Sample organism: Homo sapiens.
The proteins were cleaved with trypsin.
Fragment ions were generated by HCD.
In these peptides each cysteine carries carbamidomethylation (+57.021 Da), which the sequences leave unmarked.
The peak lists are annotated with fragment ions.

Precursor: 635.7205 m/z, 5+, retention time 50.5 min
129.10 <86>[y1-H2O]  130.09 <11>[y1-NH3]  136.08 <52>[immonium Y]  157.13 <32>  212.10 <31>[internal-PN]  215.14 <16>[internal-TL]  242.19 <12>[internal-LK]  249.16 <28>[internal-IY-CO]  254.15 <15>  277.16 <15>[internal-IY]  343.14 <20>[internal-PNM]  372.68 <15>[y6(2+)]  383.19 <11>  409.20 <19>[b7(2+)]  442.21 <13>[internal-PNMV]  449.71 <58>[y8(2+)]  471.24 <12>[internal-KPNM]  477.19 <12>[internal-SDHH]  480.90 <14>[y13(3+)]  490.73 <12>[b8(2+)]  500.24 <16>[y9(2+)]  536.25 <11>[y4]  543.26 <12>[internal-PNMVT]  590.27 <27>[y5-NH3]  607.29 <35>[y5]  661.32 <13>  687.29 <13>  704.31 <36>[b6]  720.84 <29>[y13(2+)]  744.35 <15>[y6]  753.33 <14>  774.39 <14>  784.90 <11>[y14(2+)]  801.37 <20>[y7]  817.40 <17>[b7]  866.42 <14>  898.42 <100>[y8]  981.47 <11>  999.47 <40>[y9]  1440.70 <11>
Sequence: [+43.0058]-ALSDHHIYLEGTLLKPNMVTPGHACTQK
Certainty: probable
Other contenders: none found
Mods: carbamylation on the N-terminus | Molecular formula: C138H220N40O42S2 | Measured neutral mass: 3173.566 Da | Residues the ladder does not order: A1-H6, L9-L14, P16-V19, C25-K28